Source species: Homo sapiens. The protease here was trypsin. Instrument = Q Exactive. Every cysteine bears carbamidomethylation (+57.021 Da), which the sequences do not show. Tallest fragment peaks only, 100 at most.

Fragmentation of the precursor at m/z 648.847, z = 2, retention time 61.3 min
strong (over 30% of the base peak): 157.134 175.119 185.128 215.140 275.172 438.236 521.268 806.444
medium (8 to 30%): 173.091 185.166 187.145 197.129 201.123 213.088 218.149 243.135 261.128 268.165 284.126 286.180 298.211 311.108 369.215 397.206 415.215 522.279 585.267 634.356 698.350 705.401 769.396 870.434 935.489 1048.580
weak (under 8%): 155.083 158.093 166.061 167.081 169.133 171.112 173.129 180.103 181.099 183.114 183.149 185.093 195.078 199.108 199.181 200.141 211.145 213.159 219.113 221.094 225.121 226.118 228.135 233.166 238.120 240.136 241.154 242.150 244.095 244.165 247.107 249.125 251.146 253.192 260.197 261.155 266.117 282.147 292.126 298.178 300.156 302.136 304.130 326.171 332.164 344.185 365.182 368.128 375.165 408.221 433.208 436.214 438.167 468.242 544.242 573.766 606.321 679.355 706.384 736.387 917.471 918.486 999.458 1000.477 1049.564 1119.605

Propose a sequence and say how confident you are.
1. LALETALM[Oxidation]YGAK | almost certain, 99%

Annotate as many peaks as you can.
{"157.13": "a2", "185.13": "b2", "200.14": "y2-H2O", "201.12": "y2-NH3", "218.15": "y2", "275.17": "y3", "292.13": "int. YGA", "298.21": "b3", "302.14": "int. ETA", "332.16": "int. ALM[Oxidation]", "368.13": "int. M[Oxidation]YG", "415.22": "int. ALET", "433.21": "int. TALM[Oxidation]", "438.24": "y4", "521.27": "y5-CH4SO", "585.27": "y5", "634.36": "y6-CH4SO", "698.35": "y6", "769.40": "y7", "870.43": "y8", "1119.61": "y11-CH4SO"}

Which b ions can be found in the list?
b2 and b3.

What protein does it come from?
Coagulation factor XIII A chain (F13A1, P00488), residues 493 to 504.

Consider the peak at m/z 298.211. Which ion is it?
m/z 298.211 = b3; the first 3 residues (LAL), charge 1+.

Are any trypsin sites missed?
No.